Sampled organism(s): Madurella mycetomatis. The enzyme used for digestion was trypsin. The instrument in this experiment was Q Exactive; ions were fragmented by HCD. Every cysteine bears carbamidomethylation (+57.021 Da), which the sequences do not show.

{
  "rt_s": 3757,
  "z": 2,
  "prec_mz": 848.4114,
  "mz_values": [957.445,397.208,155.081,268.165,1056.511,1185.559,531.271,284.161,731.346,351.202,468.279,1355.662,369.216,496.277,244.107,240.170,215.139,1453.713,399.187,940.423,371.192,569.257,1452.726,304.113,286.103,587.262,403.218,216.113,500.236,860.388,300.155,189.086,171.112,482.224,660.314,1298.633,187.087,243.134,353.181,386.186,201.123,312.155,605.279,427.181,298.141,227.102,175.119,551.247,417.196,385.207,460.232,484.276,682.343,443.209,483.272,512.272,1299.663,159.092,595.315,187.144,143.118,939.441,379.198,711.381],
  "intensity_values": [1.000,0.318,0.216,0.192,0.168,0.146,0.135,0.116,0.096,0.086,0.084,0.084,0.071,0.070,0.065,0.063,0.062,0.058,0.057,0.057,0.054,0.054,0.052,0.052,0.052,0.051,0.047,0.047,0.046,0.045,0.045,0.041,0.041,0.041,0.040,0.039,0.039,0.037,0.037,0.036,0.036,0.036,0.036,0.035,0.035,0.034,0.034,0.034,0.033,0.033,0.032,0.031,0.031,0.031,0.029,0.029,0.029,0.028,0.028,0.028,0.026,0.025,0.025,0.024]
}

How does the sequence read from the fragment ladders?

Neutral precursor mass: 1694.808 Da, from m/z 848.4114 at charge 2+.

Beginning at water plus a proton (19.018), read the y ions from the C-terminus:
y1 175.119: +156.101 = R
y3 403.218: +228.099 = a gap (could be D + L/I, or E + V, or M + P, or N + N, in either order)
y4 460.232: +57.014 = G
y5 531.271: +71.039 = A
y6 660.314: +129.043 = E
y7 731.346: +71.032 = A
y8 860.388: +129.042 = E
y9 957.445: +97.057 = P
y10 1056.511: +99.066 = V
y11 1185.559: +129.048 = E
y12 1298.633: +113.074 = L/I
y13 1355.662: +57.029 = G
y14 1452.726: +97.064 = P
Subtracting the last y ion from MH+: 243.09 = a gap (could be D + Q, or E + N, or G + W, in either order)

These singly charged ions give only part of the sequence: (243.09 Da)PGLEVPEAEAG(228.099 Da)R. Read L as L or I.

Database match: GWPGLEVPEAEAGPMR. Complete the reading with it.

Gap 243.09 -> GW (243.101)
Gap 228.099 -> PM (228.093)
Its calculated mass is 1694.809 Da, and the precursor gives 1694.808.

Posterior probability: 99%
Ions assigned:
* 175.119 = y1
* 403.218 = y3
* 460.232 = y4
* 531.271 = y5
* 660.314 = y6
* 731.346 = y7
* 860.388 = y8
* 957.445 = y9
* 1056.511 = y10
* 1185.559 = y11
* 1298.633 = y12
* 1355.662 = y13
* 1452.726 = y14
* 244.107 = b2
* 386.186 = y3-NH3
* 443.209 = y4-NH3
* 939.441 = y9-H2O
* 940.423 = y9-NH3
* 216.113 = a2
* 143.118 = internal-GL-CO
* 155.081 = internal-PG
* 171.112 = internal-GL
* 215.139 = internal-LE-CO
* 227.102 = internal-PE
* 243.134 = internal-LE
* 268.165 = internal-PGL
* 298.141 = internal-PEA
* 300.155 = internal-GLE
* 397.208 = internal-PGLE
* 427.181 = internal-PEAE
* 496.277 = internal-PGLEV
* 159.092 = imm. W